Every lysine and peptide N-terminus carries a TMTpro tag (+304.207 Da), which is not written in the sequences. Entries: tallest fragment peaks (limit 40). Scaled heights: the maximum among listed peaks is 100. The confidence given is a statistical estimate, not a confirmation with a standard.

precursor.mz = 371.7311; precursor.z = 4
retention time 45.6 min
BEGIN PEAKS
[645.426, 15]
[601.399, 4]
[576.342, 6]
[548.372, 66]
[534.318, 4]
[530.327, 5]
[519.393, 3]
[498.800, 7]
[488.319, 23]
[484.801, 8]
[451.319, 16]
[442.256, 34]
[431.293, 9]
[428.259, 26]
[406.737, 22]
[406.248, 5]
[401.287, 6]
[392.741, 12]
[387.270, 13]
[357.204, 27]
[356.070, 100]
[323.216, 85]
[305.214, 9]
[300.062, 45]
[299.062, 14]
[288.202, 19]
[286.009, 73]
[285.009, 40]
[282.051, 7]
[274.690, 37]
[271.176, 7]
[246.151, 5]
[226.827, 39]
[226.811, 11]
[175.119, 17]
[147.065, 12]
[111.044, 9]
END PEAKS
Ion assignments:
- y1+ +R, 175.119
- y2+ +L, 288.202
- y3+ +V, 387.270
- y4+ +T, 488.319
- y5+ +I, 601.399
- b2+ +DR, 576.342
- b3++ +H, 357.204
- b4++ +V, 406.737
- b5++ +A, 442.256
- b6++ +I, 498.800
- y2-NH3+, 271.176
- whole tag, 305.214
Rank 1: DRHVAITVLR (75%) / DRHVALTVLR (25%)
I/L variants: identical fragment masses.
Measured neutral mass: 1482.895 Da

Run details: The sample was digested using trypsin. MS/MS acquired on Orbitrap Fusion Lumos.